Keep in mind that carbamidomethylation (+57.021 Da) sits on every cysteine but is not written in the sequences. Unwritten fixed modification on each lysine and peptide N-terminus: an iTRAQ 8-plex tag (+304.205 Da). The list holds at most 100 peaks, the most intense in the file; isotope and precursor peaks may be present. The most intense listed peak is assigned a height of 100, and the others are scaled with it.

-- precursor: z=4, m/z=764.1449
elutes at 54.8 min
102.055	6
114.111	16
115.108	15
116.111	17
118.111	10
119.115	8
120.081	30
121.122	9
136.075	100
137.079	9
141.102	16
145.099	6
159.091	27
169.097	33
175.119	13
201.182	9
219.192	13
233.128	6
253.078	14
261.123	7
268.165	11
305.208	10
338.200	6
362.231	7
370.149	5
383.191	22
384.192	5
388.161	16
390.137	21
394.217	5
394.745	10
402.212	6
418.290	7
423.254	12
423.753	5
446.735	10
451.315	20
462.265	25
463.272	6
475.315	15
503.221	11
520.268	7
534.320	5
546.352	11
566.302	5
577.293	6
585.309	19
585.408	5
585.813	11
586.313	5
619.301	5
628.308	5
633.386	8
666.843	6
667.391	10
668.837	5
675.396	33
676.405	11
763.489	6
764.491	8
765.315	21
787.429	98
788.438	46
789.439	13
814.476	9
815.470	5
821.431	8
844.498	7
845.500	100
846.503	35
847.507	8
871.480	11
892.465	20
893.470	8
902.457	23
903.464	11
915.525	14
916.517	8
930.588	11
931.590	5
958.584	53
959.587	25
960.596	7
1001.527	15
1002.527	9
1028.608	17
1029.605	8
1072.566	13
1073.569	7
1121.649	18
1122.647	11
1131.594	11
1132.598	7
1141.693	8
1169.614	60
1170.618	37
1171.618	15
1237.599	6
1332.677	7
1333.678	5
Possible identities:
#1 GTAASEAFESVAAIAQNPYGFSEK: 99%
Modified residues: only the fixed ones
Molecular formula: C122[13C]14H209N33[15N]2O44
Calculated monoisotopic mass: 3052.5603 Da
Mass error: -3.2 ppm
Intensity explained: 21%
Bond coverage: 9 of 23
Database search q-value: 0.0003
Precursor neutral mass: 3052.550 Da
Residues whose order the peaks leave open: T2-A3, A4-E6, F8-N17, P18-Y19, S22-E23
Peak annotations: 451.315 [y1] | 667.391 [y3] | 814.476 [y4] | 871.480 [y5] | 1131.594 [y7] | 566.302 [y7 2+] | 362.231 [b1] | 534.320 [b3] | 821.431 [b6] | 892.465 [b7] | 1072.566 [y17-H2O 2+] | 1237.599 [b10-H2O] | 102.055 [immonium E] | 136.075 [immonium Y] | 114.111 [reporter] | 115.108 [reporter] | 116.111 [reporter] | 118.111 [reporter] | 119.115 [reporter] | 121.122 [reporter] | 137.079 [immonium Y M+1] | 893.470 [b7 M+1] | 1132.598 [y7 M+1]
Looks chimeric with: GIAELGIYPAVDPLDSISR (3+, m/z 764.09): 175.119 [y1] | 462.265 [y4] | 475.315 [b2] | 546.352 [b3] | 577.293 [y5] | 675.396 [b4] | 787.429 [y7] | 845.500 [b6] | 902.457 [y8] | 958.584 [b7] | 1001.527 [y9] | 1121.649 [b8] | 1169.614 [y11] | 1332.677 [y12]

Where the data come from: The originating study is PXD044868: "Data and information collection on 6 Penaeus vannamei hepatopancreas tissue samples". organism=Penaeus vannamei. Sample details: material: hepatopancreas; treatment: white spot syndrome virus infection; time: 12 h post infection. Cleaved with trypsin. The peptides were measured on Q Exactive HF.